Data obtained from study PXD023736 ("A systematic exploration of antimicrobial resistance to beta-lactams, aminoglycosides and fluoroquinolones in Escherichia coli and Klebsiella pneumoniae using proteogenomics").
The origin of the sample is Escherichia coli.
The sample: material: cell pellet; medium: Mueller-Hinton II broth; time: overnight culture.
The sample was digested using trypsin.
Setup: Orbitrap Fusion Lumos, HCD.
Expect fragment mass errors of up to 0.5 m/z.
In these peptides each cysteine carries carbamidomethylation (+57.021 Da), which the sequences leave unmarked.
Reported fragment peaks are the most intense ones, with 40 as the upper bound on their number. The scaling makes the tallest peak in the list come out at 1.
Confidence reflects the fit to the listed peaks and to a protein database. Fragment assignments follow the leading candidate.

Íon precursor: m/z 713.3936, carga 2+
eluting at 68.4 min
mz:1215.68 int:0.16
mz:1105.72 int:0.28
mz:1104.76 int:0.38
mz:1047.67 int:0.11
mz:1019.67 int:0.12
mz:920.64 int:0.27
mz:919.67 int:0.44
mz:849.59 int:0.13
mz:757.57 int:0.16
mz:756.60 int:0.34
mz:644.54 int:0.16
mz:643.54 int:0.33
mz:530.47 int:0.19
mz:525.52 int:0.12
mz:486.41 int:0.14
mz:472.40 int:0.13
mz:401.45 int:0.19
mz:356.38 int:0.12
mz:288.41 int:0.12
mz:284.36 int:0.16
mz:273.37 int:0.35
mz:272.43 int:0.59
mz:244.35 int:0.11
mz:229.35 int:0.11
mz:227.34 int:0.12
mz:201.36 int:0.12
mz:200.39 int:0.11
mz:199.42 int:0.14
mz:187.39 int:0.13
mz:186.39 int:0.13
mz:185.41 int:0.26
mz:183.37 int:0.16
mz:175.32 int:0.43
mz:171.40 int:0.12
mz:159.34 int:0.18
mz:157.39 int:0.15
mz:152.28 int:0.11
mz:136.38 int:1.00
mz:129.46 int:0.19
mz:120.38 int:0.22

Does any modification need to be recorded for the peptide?
Nope.

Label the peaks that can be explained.
175.32	y1 +R
288.41	y2 +L
401.45	y3 +L
530.47	y4 +E
643.54	y5 +L
756.60	y6 +L
919.67	y7 +Y
1047.67	y8 +Q
1104.76	y9 +G
159.34	b2 +TG
136.38	Y immonium
644.54	y5 M+1
757.57	y6 M+1
920.64	y7 M+1
1105.72	y9 M+1

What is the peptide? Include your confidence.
{"TGYGQYLLELLR": "99%"}